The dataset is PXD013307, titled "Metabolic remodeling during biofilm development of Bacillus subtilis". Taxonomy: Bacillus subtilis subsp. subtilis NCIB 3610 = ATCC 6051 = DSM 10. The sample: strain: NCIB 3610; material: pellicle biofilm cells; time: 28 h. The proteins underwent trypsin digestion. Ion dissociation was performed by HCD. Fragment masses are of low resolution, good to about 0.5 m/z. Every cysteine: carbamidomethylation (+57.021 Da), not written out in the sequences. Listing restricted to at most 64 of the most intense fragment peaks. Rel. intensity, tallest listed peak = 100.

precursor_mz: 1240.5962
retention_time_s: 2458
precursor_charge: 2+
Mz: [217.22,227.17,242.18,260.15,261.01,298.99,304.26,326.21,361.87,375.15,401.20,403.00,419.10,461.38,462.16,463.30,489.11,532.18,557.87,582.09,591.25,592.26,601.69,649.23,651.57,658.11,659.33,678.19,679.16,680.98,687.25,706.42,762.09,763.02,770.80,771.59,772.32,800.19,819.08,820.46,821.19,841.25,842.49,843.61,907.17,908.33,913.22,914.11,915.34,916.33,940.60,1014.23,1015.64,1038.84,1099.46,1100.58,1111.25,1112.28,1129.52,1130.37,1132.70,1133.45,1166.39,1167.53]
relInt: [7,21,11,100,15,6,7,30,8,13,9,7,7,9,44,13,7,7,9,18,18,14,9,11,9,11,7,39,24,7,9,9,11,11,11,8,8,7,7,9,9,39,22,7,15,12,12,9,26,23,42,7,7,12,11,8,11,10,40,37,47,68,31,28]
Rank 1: TDGSGLRIDVDANPEVYSESDIK, probability 0.99
Precursor error: +2.6 ppm; Bonds covered: 13 of 22; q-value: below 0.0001; Protein: Dimodular nonribosomal peptide synthase (dhbF, P45745); Residues: 387-409; Stretches of unproven order: T1-D2, G3-R7, I8-D9, V10-D11, A12-N13, I22-K23
Marked peaks: 242.18: y2-H2O, 260.15: y2, 375.15: y3, 462.16: y4, 463.30: y4 iso1, 591.25: y5, 678.19: y6, 687.25: b7, 706.42: b14++, 770.80: b15++, 772.32: a8, 820.46: b16++, 841.25: y7, 915.34: b9, 1129.52: b11, 1132.70: y21++, 1166.39: y10, 1167.53: y10 iso1